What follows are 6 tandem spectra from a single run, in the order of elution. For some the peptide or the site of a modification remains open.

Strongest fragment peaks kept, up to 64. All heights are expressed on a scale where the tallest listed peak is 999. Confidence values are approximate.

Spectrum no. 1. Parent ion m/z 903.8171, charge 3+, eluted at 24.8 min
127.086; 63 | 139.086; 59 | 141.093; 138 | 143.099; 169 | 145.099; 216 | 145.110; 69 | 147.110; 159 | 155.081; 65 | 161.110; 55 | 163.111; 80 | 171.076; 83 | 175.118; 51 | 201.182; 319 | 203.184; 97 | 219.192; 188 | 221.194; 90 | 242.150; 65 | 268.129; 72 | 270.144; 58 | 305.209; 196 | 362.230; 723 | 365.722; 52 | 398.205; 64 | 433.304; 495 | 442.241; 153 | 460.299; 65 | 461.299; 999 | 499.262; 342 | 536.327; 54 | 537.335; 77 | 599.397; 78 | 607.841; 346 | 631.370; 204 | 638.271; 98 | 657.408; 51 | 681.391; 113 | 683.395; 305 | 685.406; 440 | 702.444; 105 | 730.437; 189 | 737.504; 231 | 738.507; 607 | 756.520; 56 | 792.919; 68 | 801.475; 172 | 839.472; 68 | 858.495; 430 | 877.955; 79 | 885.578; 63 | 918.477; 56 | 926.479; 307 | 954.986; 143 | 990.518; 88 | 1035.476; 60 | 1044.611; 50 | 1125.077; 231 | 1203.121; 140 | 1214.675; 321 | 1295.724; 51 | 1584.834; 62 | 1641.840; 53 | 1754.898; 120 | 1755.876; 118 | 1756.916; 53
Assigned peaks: 175.118 -> y1, 442.241 -> y4, 499.262 -> y5, 1044.611 -> y7, 1214.675 -> y9, 607.841 -> y9++, 1584.834 -> y13, 792.919 -> y13++, 1641.840 -> y14, 1754.898 -> y15, 877.955 -> y15++, 926.479 -> y16++, 954.986 -> y17++, 990.518 -> y18++, 1125.077 -> y21++, 362.230 -> b1, 461.299 -> b2, 631.370 -> b4, 730.437 -> b5, 801.475 -> b6, 858.495 -> b7, 433.304 -> a2, 702.444 -> a5, 127.086 -> internal GP-CO, 155.081 -> internal GP, 171.076 -> internal P[Oxidation]G, 268.129 -> internal GPP[Oxidation], 270.144 -> internal VP[Oxidation]G, 398.205 -> internal P[Oxidation]GVAG
Assignment: [iTRAQ8plex]-GVP[Oxidation]GVAGPP[Oxidation]GPSGEP[Oxidation]GP[Oxidation]K[iTRAQ8plex]GPP[Oxidation]GR - favoured, 70%

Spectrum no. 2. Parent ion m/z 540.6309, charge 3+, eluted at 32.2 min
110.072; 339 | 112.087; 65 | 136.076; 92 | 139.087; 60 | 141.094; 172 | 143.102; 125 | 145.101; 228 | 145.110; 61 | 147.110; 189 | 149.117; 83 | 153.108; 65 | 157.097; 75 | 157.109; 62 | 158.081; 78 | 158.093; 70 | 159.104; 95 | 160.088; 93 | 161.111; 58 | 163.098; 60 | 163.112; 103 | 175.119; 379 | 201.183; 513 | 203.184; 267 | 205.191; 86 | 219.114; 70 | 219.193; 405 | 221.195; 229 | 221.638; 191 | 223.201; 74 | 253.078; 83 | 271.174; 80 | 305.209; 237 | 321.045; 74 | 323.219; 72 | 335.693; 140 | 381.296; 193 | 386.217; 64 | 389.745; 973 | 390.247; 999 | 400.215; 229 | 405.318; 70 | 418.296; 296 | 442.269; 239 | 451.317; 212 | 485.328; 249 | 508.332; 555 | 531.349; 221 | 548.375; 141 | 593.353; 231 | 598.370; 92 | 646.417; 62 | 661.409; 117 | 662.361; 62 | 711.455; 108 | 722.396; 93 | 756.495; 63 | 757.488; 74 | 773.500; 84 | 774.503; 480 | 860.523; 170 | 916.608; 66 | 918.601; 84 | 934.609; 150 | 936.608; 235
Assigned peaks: 175.119 -> y1, 593.353 -> y5, 722.396 -> y6, 442.269 -> b1, 221.638 -> b1++, 271.174 -> b2++, 335.693 -> b3++, 400.215 -> b4++, 157.109 -> y1-H2O, 158.093 -> y1-NH3, 110.072 -> immonium H, 112.087 -> immonium R-NH3
Assignment: [iTRAQ8plex]-HVEEVES[Dehydrated]VLHR - probable, 85%
Error: -1.6 ppm; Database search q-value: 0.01; Residues the ladder does not order: S7-H10

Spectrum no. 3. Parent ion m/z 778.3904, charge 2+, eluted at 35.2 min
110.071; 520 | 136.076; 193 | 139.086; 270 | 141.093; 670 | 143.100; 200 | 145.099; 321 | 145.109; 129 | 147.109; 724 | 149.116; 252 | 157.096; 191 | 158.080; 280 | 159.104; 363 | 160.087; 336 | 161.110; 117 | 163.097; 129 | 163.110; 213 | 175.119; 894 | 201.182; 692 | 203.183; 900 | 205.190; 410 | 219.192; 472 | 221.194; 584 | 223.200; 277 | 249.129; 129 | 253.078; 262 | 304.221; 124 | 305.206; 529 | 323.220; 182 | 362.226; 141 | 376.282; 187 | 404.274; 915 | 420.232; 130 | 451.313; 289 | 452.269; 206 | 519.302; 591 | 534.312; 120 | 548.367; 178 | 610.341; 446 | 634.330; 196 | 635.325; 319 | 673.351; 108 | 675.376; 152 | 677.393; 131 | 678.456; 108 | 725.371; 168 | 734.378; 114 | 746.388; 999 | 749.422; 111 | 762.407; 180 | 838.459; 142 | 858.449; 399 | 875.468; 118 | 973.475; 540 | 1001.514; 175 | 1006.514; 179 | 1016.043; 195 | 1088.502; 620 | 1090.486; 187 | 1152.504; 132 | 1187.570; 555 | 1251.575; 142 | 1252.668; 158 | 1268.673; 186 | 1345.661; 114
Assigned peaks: 175.119 -> y1, 1152.504 -> y9, 404.274 -> b1, 519.302 -> b2, 634.330 -> b3, 762.407 -> b4, 875.468 -> b5, 1006.514 -> b6, 973.475 -> y8-CH4SO, 1088.502 -> y9-CH4SO, 858.449 -> b5-NH3, 376.282 -> a1, 746.388 -> precursor-CH4SO++
Assignment: [iTRAQ8plex]-VN[Deamidated]DQLMM[Oxidation]VER - probable, 90% / [iTRAQ8plex]-VN[Deamidated]DQLM[Oxidation]MVER - outside chance, 5%
The fragments leave the site open.
Error: -1.7 ppm; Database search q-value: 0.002; Residues the ladder does not order: M7-E9

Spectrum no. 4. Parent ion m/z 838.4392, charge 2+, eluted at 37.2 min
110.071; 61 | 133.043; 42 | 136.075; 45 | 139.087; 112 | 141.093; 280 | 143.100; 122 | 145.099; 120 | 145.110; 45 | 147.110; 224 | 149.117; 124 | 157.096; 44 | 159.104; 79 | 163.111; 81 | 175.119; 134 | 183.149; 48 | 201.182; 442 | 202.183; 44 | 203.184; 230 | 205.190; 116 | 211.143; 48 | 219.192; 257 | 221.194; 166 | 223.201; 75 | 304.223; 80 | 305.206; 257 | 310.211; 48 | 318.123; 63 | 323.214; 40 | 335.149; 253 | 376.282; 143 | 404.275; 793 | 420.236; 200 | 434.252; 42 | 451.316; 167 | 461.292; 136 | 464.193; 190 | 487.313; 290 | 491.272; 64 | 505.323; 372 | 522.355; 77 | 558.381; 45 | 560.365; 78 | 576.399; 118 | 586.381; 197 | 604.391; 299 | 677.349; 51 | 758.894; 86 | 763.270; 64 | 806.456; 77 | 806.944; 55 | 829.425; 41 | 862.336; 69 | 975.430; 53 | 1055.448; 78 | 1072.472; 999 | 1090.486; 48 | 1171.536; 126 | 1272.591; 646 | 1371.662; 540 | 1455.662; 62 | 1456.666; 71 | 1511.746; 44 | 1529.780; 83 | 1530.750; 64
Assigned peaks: 175.119 -> y1, 335.149 -> y2, 464.193 -> y3, 763.270 -> y6, 862.336 -> y7, 975.430 -> y8, 1072.472 -> y9, 1171.536 -> y10, 1272.591 -> y11, 404.275 -> b1, 505.323 -> b2, 604.391 -> b3, 318.123 -> y2-NH3, 1055.448 -> y9-NH3, 487.313 -> b2-H2O, 586.381 -> b3-H2O, 376.282 -> a1, 576.399 -> a3, 829.425 -> precursor-H2O++, 183.149 -> internal PI-CO, 211.143 -> internal PI, 310.211 -> internal VPI, 133.043 -> immonium C(cam)
Assignment: [iTRAQ8plex]-VTVPIVS[Dehydrated]DDEC[Carbamidomethyl]R - uncertain, 45% / [iTRAQ8plex]-VTVPIVSD[Dehydrated]DEC[Carbamidomethyl]R - outside chance, 20% / [iTRAQ8plex]-VTVPIVSDD[Dehydrated]EC[Carbamidomethyl]R - outside chance, 20%
The fragments leave the site open.

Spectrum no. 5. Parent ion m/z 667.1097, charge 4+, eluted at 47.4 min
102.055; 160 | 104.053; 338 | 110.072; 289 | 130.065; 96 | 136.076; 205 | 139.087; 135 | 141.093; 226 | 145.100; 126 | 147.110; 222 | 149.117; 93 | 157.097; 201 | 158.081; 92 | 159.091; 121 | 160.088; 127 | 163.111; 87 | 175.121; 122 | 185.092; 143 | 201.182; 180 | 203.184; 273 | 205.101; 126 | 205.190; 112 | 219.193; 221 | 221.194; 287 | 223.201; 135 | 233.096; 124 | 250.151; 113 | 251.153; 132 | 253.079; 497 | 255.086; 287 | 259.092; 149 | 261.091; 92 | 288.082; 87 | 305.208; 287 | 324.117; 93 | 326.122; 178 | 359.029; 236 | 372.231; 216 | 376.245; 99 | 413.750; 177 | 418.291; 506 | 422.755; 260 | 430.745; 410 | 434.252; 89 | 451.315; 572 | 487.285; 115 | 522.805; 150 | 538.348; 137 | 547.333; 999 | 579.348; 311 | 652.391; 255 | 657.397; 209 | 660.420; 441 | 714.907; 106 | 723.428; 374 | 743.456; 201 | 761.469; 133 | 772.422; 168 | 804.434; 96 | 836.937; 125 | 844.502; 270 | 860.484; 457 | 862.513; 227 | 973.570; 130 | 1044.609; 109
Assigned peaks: 451.315 -> y1, 538.348 -> y2, 652.391 -> y3, 723.428 -> y4, 860.484 -> y5, 430.745 -> y5++, 973.570 -> y6, 487.285 -> y6++, 1044.609 -> y7, 522.805 -> y7++, 579.348 -> y8++, 657.397 -> y10++, 714.907 -> y11++, 772.422 -> y12++, 836.937 -> y13++, 418.291 -> b1, 547.333 -> b2, 660.420 -> b3, 761.469 -> b4, 862.513 -> b5, 743.456 -> b4-H2O, 844.502 -> b5-H2O, 157.097 -> internal GV, 205.101 -> internal TM-CO, 233.096 -> internal TM, 261.091 -> internal ME, 288.082 -> internal DDG, 102.055 -> immonium E, 104.053 -> immonium M, 110.072 -> immonium H
Assignment: [iTRAQ8plex]-IEITTMEDDGVLAIHANSK[iTRAQ8plex] - secure, 99%
Error: -5.9 ppm; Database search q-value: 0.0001; Cleavage: one end was not made by the enzyme; Residues the ladder does not order: G10-V11

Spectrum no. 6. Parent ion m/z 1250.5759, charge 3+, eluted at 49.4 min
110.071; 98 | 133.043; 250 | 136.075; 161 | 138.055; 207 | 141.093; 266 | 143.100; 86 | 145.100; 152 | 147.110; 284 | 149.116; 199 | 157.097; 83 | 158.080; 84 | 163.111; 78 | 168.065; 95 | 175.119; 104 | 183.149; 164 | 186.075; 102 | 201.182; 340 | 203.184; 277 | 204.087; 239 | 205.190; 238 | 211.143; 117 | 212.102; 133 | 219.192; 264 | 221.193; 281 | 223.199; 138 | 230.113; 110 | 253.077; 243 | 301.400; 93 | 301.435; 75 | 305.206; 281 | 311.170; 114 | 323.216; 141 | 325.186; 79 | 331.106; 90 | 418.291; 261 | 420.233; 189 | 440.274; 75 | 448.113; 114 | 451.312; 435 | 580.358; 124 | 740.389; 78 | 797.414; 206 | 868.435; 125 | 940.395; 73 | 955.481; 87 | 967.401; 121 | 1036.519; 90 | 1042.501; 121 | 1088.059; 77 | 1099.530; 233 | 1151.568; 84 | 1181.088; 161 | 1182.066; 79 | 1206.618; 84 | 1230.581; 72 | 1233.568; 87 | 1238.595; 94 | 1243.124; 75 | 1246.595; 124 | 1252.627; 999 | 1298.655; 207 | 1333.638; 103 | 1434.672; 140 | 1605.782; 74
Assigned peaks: 451.312 -> y1, 580.358 -> y2, 740.389 -> y3, 797.414 -> y4, 868.435 -> y5, 955.481 -> y6, 1042.501 -> y7, 1099.530 -> y8, 1246.595 -> y9, 1333.638 -> y10, 1434.672 -> y11, 940.395 -> b6, 133.043 -> immonium C(cam), 136.075 -> immonium Y
Assignment: [iTRAQ8plex]-STC[Carbamidomethyl]N[Deamidated]GDSGGPLNLN[Deamidated]GMTYGITSFGSSAGC[Carbamidomethyl]EK[iTRAQ8plex] - favoured, 70% / [iTRAQ8plex]-STC[Carbamidomethyl]N[Deamidated]GDSGGPLN[Deamidated]LNGMTYGITSFGSSAGC[Carbamidomethyl]EK[iTRAQ8plex] - outside chance, 10% / [iTRAQ8plex]-STC[Carbamidomethyl]N[Deamidated]GDSGGPLNLNGMTYGITSFGSSAGC[Carbamidomethyl]EK[iTRAQ8plex] at M+1 - outside chance, 5%

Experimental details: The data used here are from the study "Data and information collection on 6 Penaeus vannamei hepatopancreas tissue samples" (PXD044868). This sample is of Penaeus vannamei origin. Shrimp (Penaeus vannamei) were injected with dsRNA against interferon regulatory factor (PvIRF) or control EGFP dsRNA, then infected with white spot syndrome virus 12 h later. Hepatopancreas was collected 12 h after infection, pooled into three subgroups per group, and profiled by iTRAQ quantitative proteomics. The sample: material: hepatopancreas; treatment: white spot syndrome virus infection; time: 12 h post infection. Peptides were produced with trypsin as the protease. MS/MS acquired on Q Exactive HF.